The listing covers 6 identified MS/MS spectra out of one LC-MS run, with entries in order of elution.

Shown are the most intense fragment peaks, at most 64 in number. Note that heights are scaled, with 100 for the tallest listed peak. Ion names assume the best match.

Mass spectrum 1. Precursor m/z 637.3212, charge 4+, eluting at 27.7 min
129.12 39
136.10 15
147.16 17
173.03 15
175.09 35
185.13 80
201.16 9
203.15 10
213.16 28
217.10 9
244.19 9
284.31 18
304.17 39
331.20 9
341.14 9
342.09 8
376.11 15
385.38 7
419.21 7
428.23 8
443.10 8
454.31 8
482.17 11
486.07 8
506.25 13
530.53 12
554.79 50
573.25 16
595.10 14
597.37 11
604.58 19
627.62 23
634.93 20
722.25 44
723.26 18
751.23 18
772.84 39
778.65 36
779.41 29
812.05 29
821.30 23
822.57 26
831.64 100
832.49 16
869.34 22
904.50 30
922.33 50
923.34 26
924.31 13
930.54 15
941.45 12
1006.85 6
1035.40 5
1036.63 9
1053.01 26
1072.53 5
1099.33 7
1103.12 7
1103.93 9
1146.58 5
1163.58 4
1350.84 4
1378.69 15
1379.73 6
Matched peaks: 175.09 -> y1 +R, 304.17 -> y2 +E, 419.21 -> y3 +D, 722.25 -> y6 +SSE, 821.30 -> y7 +V, 922.33 -> y8 +T, 1035.40 -> y9 +I, 1163.58 -> y10 +Q, 930.54 -> y16^2, 1053.01 -> y18^2 +DE, 1103.12 -> y19^2 +T, 778.65 -> y20^3 +E, 812.05 -> y21^3 +V, 213.16 -> b2 +IV, 443.10 -> b4 +ET, 634.93 -> b11^2, 1146.58 -> y10-17, 869.34 -> b8-18, 185.13 -> a2, 723.26 -> y6 13C, 923.34 -> y8 13C
First choice: IVETDETVRKPDQITVSSEDER (firm)
Elemental formula: C105H176N30O43
Mass error: +1.9 ppm
Bond coverage: 14 of 21

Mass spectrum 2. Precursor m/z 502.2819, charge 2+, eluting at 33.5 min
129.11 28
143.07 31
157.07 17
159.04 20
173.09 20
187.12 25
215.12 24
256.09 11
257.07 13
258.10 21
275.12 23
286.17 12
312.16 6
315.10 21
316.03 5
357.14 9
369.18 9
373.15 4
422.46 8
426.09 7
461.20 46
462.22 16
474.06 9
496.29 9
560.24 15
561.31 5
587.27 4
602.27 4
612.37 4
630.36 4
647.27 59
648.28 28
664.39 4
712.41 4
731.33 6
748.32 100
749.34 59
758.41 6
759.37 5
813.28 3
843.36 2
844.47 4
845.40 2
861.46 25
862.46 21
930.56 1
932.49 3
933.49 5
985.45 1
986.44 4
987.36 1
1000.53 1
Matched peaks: 275.12 -> y2 +QK, 461.20 -> y3 +W, 560.24 -> y4 +V, 647.27 -> y5 +S, 748.32 -> y6 +T, 861.46 -> y7 +I, 932.49 -> y8 +A, 143.07 -> b2 +AA, 256.09 -> b3 +I, 357.14 -> b4 +T, 129.11 -> y1-18, 257.07 -> y2-18, 258.10 -> y2-17, 630.36 -> y5-17, 315.10 -> y5-18^2, 731.33 -> y6-17, 843.36 -> y7-18, 844.47 -> y7-17, 426.09 -> b5-18, 159.04 -> W immonium, 462.22 -> y3 13C, 561.31 -> y4 13C, 648.28 -> y5 13C, 749.34 -> y6 13C, 845.40 -> y7-17 13C
First choice: AAITSVWQK (firm)
Elemental formula: C46H74N12O13
Mass error: -0.6 ppm
Bond coverage: 7 of 8

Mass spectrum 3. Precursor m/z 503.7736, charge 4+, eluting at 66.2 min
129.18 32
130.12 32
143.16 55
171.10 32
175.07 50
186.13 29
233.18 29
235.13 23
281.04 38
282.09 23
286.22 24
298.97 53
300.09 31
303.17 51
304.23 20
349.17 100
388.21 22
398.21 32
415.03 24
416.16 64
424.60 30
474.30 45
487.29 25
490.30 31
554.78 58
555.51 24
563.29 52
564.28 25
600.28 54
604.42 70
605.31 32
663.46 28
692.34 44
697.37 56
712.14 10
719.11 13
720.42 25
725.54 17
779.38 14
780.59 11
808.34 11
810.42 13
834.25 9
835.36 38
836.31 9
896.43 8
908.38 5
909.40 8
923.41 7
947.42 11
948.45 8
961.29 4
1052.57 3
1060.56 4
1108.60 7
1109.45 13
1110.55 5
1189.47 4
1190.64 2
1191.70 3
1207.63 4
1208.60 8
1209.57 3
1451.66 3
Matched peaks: 175.07 -> y1 +R, 303.17 -> y2 +Q, 416.16 -> y3 +I, 563.29 -> y4 +F, 692.34 -> y5 +E, 487.29 -> y12^3, 779.38 -> y13^2 +V, 808.34 -> y14^2 +G, 398.21 -> b3 +FIH, 490.30 -> b9^2, 1108.60 -> b10 +E, 554.78 -> b10^2, 1207.63 -> b11 +V, 604.42 -> b11^2, 725.54 -> b13^2 +LE, 286.22 -> y2-17, 233.18 -> a2, 564.28 -> y4 13C
First choice: FIHGVGRPDEVLEFIQR (firm)
Elemental formula: C92H142N26O25
Mass error: +0.7 ppm
Bond coverage: 11 of 16
Protein's organism: Xenopus laevis

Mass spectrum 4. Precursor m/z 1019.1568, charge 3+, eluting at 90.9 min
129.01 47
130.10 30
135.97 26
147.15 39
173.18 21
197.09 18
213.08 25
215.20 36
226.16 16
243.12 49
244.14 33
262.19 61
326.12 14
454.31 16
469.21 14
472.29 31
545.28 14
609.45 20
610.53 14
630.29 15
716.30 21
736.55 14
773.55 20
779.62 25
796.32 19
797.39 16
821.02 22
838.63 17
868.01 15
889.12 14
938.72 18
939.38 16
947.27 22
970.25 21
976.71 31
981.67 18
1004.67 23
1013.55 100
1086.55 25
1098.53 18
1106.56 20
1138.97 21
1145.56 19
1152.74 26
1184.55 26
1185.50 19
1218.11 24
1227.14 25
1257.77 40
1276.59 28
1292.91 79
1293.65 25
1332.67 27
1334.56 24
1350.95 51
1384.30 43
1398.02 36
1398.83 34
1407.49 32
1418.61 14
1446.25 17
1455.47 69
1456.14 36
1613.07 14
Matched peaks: 147.15 -> y1 +K, 262.19 -> y2 +D, 472.29 -> y4 +PI, 609.45 -> y10^2, 1332.67 -> y11 +D, 716.30 -> y12^2 +V, 1098.53 -> y18^2, 1184.55 -> y20^2 +GD, 1350.95 -> y23^2 +TTM, 1407.49 -> y24^2 +L, 938.72 -> y24^3, 243.12 -> b2 +EL, 1292.91 -> b22^2, 1398.02 -> b24^2 +PI, 1455.47 -> b25^2 +D, 454.31 -> y4-18, 1446.25 -> b25-18^2, 215.20 -> a2, 838.63 -> y14^2 or b21^3, 1013.55 -> p-18^3
First choice: ELLTTMGDRFTDEDVDELFREAPIDK (firm)
Elemental formula: C132H207N33O48S
Mass error: -0.2 ppm
Bond coverage: 10 of 25
Protein's organism: Xenopus laevis

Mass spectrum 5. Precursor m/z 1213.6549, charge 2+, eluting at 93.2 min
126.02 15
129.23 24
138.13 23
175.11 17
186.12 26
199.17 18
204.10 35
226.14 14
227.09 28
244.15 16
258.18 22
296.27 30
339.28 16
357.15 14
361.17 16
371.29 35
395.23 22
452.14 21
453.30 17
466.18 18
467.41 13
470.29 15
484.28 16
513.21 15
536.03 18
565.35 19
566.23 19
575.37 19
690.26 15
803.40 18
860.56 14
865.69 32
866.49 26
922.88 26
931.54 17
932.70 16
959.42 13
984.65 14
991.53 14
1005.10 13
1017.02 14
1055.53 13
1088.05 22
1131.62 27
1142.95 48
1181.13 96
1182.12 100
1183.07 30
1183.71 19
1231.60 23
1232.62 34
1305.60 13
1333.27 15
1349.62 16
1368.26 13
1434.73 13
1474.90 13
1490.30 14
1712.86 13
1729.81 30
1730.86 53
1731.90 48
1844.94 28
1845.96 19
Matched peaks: 175.11 -> y1 +R, 361.17 -> y2 +W, 575.37 -> y4 +TL, 690.26 -> y5 +D, 803.40 -> y6 +L, 931.54 -> y7 +Q, 1231.60 -> y10 +TAQ, 1729.81 -> y16, 865.69 -> y16^2, 227.09 -> b2 +LL, 484.28 -> b5 +SVA, 1712.86 -> y16-17, 296.27 -> b3-18, 395.23 -> b4-18, 466.18 -> b5-18, 565.35 -> b6-18, 1349.62 -> b15-18, 199.17 -> a2
First choice: LLSVAVNPSGGTVTAQQLDTLWR (firm)
Elemental formula: C107H176N30O34
Mass error: -0.5 ppm
Bond coverage: 10 of 22

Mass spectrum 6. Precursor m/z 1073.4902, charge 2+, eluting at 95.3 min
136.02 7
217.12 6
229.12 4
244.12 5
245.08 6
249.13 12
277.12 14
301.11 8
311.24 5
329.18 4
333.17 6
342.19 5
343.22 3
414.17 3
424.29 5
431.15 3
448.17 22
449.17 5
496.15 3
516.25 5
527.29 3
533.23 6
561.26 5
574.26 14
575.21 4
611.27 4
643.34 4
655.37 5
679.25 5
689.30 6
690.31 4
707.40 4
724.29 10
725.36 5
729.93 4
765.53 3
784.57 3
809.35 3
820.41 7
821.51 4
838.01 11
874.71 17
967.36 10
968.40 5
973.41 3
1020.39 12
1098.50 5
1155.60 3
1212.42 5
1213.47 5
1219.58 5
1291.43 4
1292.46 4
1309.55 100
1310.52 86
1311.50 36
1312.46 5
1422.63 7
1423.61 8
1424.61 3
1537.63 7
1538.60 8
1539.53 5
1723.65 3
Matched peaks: 329.18 -> y3 +GPR, 574.26 -> y6 +SSA, 689.30 -> y7 +D, 967.36 -> y9 +FM, 1098.50 -> y10 +M, 1212.42 -> y11 +N, 1309.55 -> y12 +P, 655.37 -> y12^2, 1422.63 -> y13 +I, 1537.63 -> y14 +D, 277.12 -> b2 +IY, 424.29 -> b3 +F, 724.29 -> b6 +GQD, 311.24 -> y3-18, 1291.43 -> y12-18, 1292.46 -> y12-17, 707.40 -> b6-17, 249.13 -> a2, 809.35 -> a7, 136.02 -> Y immonium, 575.21 -> y6 13C, 725.36 -> b6 13C, 968.40 -> y9 13C, 1213.47 -> y11 13C, 1310.52 -> y12 13C, 1423.61 -> y13 13C, 1538.60 -> y14 13C
First choice: IYFGQDIPNMFMDSSAGPR (firm)
Elemental formula: C95H140N24O29S2
Mass error: -0.0 ppm
Bond coverage: 11 of 18

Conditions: Taxonomy: Xenopus laevis. The peptides come from proteins digested with trypsin. Fragmentation was carried out by HCD, with Orbitrap Fusion as the instrument. Fragment masses are of low resolution, good to about 0.5 m/z.